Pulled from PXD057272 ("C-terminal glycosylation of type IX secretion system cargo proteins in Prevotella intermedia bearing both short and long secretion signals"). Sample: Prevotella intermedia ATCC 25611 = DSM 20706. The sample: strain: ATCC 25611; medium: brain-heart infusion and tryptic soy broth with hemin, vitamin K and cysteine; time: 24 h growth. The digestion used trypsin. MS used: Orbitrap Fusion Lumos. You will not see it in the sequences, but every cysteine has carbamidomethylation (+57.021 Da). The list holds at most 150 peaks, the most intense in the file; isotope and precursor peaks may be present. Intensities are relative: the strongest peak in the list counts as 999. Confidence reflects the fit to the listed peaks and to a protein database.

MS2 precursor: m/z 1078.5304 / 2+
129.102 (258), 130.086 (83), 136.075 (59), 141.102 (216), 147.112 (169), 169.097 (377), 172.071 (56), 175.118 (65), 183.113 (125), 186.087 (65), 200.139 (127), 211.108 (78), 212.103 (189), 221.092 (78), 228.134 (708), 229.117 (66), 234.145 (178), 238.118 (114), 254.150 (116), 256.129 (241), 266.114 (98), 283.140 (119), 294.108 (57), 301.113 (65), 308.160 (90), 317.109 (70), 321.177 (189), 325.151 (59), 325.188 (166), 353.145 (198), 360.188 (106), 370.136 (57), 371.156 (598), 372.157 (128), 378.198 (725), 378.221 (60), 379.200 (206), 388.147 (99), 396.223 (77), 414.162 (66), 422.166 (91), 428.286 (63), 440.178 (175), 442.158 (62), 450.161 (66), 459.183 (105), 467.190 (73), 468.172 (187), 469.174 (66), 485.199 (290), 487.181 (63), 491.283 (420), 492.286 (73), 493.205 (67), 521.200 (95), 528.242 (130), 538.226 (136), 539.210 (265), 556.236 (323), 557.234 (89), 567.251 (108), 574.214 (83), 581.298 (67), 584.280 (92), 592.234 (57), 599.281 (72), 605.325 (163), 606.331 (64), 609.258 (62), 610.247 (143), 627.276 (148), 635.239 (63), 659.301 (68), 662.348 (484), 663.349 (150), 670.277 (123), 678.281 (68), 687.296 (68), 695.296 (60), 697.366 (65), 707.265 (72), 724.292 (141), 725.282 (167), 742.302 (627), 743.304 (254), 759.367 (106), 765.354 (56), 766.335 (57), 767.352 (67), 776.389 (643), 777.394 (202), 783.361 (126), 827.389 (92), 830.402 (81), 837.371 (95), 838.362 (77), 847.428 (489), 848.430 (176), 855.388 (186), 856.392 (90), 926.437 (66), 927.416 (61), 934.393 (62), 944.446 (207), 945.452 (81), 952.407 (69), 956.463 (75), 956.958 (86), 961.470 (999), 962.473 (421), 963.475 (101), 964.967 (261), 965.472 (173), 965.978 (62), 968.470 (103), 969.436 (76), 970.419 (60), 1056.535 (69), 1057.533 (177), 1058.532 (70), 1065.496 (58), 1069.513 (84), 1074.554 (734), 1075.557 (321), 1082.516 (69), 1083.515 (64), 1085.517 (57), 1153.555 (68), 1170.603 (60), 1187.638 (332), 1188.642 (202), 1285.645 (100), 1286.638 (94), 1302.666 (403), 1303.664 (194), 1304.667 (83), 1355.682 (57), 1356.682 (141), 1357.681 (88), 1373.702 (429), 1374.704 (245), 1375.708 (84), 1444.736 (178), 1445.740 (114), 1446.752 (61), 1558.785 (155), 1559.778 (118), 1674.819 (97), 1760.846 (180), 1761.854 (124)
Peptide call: INPASDNAADIINANGNIGSSK (prob. 0.99)
Mods: none
Formula: C88H146N28O35
Precursor error: -2.0 ppm
Cleavages seen: 19 of 21
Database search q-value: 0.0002
Peptide ends: one end was not made by the enzyme
Order not shown by the fragments: I1-N2, S5-D6
Matched peaks:
| m/z | ion |
|---|---|
| 147.11 | y(1)+ |
| 234.15 | y(2)+ |
| 321.18 | y(3)+ |
| 378.20 | y(4)+ |
| 491.28 | y(5)+ |
| 605.33 | y(6)+ |
| 662.35 | y(7)+ |
| 776.39 | y(8)+ |
| 847.43 | y(9)+ |
| 961.47 | y(10)+ |
| 1074.55 | y(11)+ |
| 1187.64 | y(12)+ |
| 1302.67 | y(13)+ |
| 1373.70 | y(14)+ |
| 1444.74 | y(15)+ |
| 1558.79 | y(16)+ |
| 1760.85 | y(18)+ |
| 964.97 | y(20)++ |
| 228.13 | b(2)+ |
| 325.19 | b(3)+ |
| 396.22 | b(4)+ |
| 783.36 | b(8)+ |
| 969.44 | b(10)+ |
| 1082.52 | b(11)+ |
| 129.10 | y(1)-H2O+ |
| 130.09 | y(1)-NH3+ |
| 360.19 | y(4)-H2O+ |
| 759.37 | y(8)-NH3+ |
| 830.40 | y(9)-NH3+ |
| 944.45 | y(10)-NH3+ |
| 1056.54 | y(11)-H2O+ |
| 1057.53 | y(11)-NH3+ |
| 1170.60 | y(12)-NH3+ |
| 1285.65 | y(13)-NH3+ |
| 1355.68 | y(14)-H2O+ |
| 1356.68 | y(14)-NH3+ |
| 956.46 | y(20)-NH3++ |
| 211.11 | b(2)-NH3+ |
| 308.16 | b(3)-NH3+ |
| 695.30 | b(7)-NH3+ |
| 765.35 | b(8)-H2O+ |
| 766.34 | b(8)-NH3+ |
| 837.37 | b(9)-NH3+ |
| 952.41 | b(10)-NH3+ |
| 200.14 | a(2)+ |
| 141.10 | int PA-CO |
| 169.10 | int PA |
| 172.07 | int NG |
| 186.09 | int NA |
| 212.10 | int NP |
| 229.12 | int DI |
| 238.12 | int PAS-H2O |
| 256.13 | int PAS |
| 283.14 | int NPA |
| 301.11 | int DNA |
| 317.11 | int SDN |
| 371.16 | int PASD |
| 388.15 | int ASDN |
| 485.20 | int PASDN |
| 556.24 | int PASDNA |
| 372.16 | int PASD 13C |
| 379.20 | y(4)+ 13C |
| 492.29 | y(5)+ 13C |
| 606.33 | y(6)+ 13C |
| 663.35 | y(7)+ 13C |
| 777.39 | y(8)+ 13C |
| 848.43 | y(9)+ 13C |
| 945.45 | y(10)-NH3+ 13C |
| 956.96 | y(20)-NH3++ 13C |
| 962.47 | y(10)+ 13C |
| 963.48 | y(10)+ 13C2 |
| 965.47 | y(20)++ 13C |
| 965.98 | y(20)++ 13C2 |
| 1058.53 | y(11)-NH3+ 13C |
| 1075.56 | y(11)+ 13C |
| 1083.52 | b(11)+ 13C |
| 1188.64 | y(12)+ 13C |
| 1286.64 | y(13)-NH3+ 13C |
| 1303.66 | y(13)+ 13C |
| 1304.67 | y(13)+ 13C2 |
| 1357.68 | y(14)-NH3+ 13C |
| 1374.70 | y(14)+ 13C |
| 1375.71 | y(14)+ 13C2 |
| 1445.74 | y(15)+ 13C |
| 1446.75 | y(15)+ 13C2 |
| 1559.78 | y(16)+ 13C |
| 1761.85 | y(18)+ 13C |